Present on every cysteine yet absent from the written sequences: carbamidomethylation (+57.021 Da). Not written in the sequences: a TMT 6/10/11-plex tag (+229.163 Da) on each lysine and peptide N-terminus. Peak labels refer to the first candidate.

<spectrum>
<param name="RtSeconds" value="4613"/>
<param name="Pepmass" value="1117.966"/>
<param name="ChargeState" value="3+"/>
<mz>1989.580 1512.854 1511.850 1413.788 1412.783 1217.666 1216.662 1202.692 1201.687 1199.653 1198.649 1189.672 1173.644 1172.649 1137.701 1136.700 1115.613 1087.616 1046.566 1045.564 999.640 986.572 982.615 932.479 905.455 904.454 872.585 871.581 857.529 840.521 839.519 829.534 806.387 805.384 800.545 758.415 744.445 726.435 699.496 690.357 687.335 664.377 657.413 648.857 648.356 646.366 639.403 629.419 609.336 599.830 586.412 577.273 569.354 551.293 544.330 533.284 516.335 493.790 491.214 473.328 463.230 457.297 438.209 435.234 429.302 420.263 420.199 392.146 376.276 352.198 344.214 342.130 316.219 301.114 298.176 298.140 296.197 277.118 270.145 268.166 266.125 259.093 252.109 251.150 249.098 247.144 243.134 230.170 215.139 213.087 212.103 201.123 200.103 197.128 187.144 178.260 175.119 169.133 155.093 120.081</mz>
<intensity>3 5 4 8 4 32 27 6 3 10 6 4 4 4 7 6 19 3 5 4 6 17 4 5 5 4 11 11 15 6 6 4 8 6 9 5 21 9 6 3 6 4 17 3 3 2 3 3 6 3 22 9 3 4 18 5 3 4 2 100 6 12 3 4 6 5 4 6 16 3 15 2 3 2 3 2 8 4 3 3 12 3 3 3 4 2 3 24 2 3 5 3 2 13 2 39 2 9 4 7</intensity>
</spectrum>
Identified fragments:
  376.276 y1
  473.328 y2
  586.412 y3
  699.496 y4
  800.545 y5
  871.581 y6
  999.640 y7
  1136.700 y8
  344.214 b1
  457.297 b2
  544.330 b3
  657.413 b4
  744.445 b5
  857.529 b6
  986.572 b7
  1115.613 b8
  1216.662 b9
  1412.783 b11
  1511.850 b12
  982.615 y7-NH3
  639.403 b4-H2O
  726.435 b5-H2O
  839.519 b6-H2O
  1198.649 b9-H2O
  316.219 a1
  429.302 a2
  516.335 a3
  629.419 a4
  829.534 a6
  1087.616 a8
  169.133 int. PV-CO
  187.144 int. TI-CO
  197.128 int. PV
  200.103 int. QA
  201.123 int. LS
  215.139 int. TI
  243.134 int. LE
  247.144 int. VF
  251.150 int. IH
  259.093 int. EE
  266.125 int. HQ
  277.118 int. FE
  296.197 int. PVV
  298.176 int. TPV
  352.198 int. TIH
  392.146 int. FED
  438.209 int. HQAT
  491.214 int. VFED
  687.335 int. PVVFED
  120.081 F immonium
  230.170 intact tag
  840.521 b6-H2O isotope
  872.585 y6 isotope
  1137.701 y8 isotope
  1217.666 b9 isotope
  1512.854 b12 isotope
Candidates:
  NLSLSLEETPVVFEDVTIHQATILPK	0.99
PTMs: only the fixed ones; Explained intensity: 72%; Order taken from the database: P10-V11, F13-I18

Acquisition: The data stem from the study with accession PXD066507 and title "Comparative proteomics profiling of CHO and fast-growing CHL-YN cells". Biological source: Cricetulus griseus. Conditions of this sample: tmt channels: CHO-K1-IgG cells, CHL-YN-IgG cells, lung tissue (triplicates); fraction: 12. Proteolysis was carried out with trypsin. Instrument used: Orbitrap Fusion Lumos. Fragmentation used: HCD.